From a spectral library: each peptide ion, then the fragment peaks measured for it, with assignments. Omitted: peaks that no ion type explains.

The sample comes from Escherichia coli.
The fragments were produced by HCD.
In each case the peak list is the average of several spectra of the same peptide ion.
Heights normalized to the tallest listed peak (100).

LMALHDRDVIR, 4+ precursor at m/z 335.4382
104.053, 40.4 imm M
110.072, 19.3 imm H
112.087, 2.8 imm R-NH3
157.134, 18.7 AL-CO internal
158.092, 4.0 y1-NH3
175.090, 24.1 MA-CO internal
175.119, 37.5 y1
185.128, 3.3 AL internal
203.085, 12.8 MA internal
217.137, 7.7 a2
251.150, 3.9 LH internal
253.092, 3.3 HD internal
288.203, 4.8 y2
304.166, 32.8 y7³⁺
322.188, 3.4 ALH internal
329.703, 23.9 y5²⁺
341.861, 11.4 y8³⁺
365.540, 7.3 y9³⁺
387.216, 22.8 y6²⁺
387.271, 18.3 y3
409.217, 3.6 y10³⁺
437.216, 3.3 ALHD internal
446.743, 3.1 y7-H2O²⁺
447.233, 22.5 y7-NH3²⁺
455.746, 73.8 y7²⁺
502.300, 6.0 y4
503.774, 6.6 y8-NH3²⁺
512.288, 57.7 y8²⁺
524.221, 3.7 HDRD internal
539.294, 10.4 y9-NH3²⁺
547.807, 100.0 y9²⁺
658.398, 2.6 y5
756.401, 6.5 y6-NH3
Chance of being right: 0.99

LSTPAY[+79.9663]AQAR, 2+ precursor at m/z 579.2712
84.045, 10.2 imm Q-NH3
86.097, 41.1 imm L/I
101.071, 3.6 imm Q
112.087, 2.6 imm R-NH3
136.076, 9.3 imm Y
141.102, 5.8 PA-CO internal
158.092, 2.8 y1-NH3
169.097, 6.1 PA internal
171.113, 3.3 TP-CO internal
173.129, 9.6 a2
175.119, 20.4 y1
181.097, 3.6 TP-H2O internal
183.113, 9.5 b2-H2O
199.108, 2.5 TP internal
201.123, 7.9 b2
246.156, 4.8 y2
284.160, 8.6 b3-H2O
412.126, 3.0 PAY[+79.9663] internal
428.689, 100.0 y7²⁺
445.252, 8.9 y4
470.208, 12.6 y8-H2O²⁺
479.212, 7.0 y8²⁺
688.281, 20.9 y5
759.319, 26.6 y6
856.371, 52.1 y7
957.418, 4.3 y8
1044.449, 3.7 y9
Chance of being right: 0.99

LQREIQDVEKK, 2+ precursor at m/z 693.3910
129.102, 100.0 y1-H2O
130.086, 16.2 y1-NH3
147.113, 28.3 y1
240.135, 22.9 EK-H2O internal
257.198, 8.2 y2-H2O
258.146, 5.4 EK internal
275.208, 33.0 y2
442.234, 7.3 b7²⁺
503.319, 16.5 y4
684.390, 15.1 p-H2O²⁺
768.438, 7.3 b6
883.464, 46.6 b7
982.530, 21.5 b8
1083.580, 8.5 a9
1111.575, 53.7 b9
1239.668, 15.2 b10
Chance of being right: 0.99

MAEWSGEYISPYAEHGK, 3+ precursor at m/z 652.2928
136.076, 100.0 imm Y
159.092, 40.1 imm W
175.090, 52.6 a2
203.085, 36.3 b2
204.134, 12.9 y2
274.103, 21.4 SGE internal
332.127, 22.4 b3
341.193, 36.6 y3
387.166, 3.7 AEW internal
437.165, 10.7 SGEY internal
470.235, 13.4 y4
541.272, 23.3 y5
598.261, 6.3 PYAEH internal
704.336, 16.5 y6
791.303, 12.2 b7
801.388, 66.0 y7
888.420, 63.9 y8
1001.505, 18.1 y9
1164.564, 16.1 y10
Chance of being right: 0.99